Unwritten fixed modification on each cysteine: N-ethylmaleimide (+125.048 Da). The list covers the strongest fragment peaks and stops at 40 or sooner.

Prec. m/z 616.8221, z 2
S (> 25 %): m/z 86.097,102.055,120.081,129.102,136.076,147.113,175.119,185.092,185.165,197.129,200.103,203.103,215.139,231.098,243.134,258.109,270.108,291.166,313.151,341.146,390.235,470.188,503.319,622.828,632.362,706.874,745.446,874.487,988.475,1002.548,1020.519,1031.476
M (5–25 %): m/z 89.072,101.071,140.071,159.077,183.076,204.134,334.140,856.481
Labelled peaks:
147.113: y1 +K
204.134: y2 +G
291.166: y3 +S
390.235: y4 +V
503.319: y5 +I
632.362: y6 +E
745.446: y7 +I
874.487: y8 +Q(deam)
1002.548: y10 +GA
231.098: b2 +ET
129.102: y1-H2O
856.481: y8-H2O
270.108: b3-H2O
341.146: b4-H2O
470.188: b5-H2O
102.055: a1
203.103: a2
159.077: internal TG
215.139: internal Q(deam)I-CO
243.134: internal Q(deam)I
258.109: internal GAQ(deam)
86.097: imm L/I
Candidate sequences:
1) ETGAQ(deam)IEIVSGK	very high
Calculated monoisotopic mass: 1231.6296 Da
Error: +0.0 ppm
Intensity explained: 64%
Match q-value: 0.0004
Species: Drosophila melanogaster
Observed mass: 1231.630 Da

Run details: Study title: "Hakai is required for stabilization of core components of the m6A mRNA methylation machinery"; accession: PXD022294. Species: Drosophila melanogaster. The study asks how the E3 ubiquitin ligase Hakai contributes to the m6A mRNA methyltransferase complex in Drosophila S2R+ cells. Proteome analyses compared Hakai-depleted cells with lacZ dsRNA control cells using SILAC forward and reverse label swaps, and label-free proteomes were acquired for control knockdowns. The sample: strain: S2R+; material: cells; genotype: control knockdown (lacZ dsRNA). Proteolytic enzyme: trypsin. Run on Q Exactive Plus, fragmented with HCD.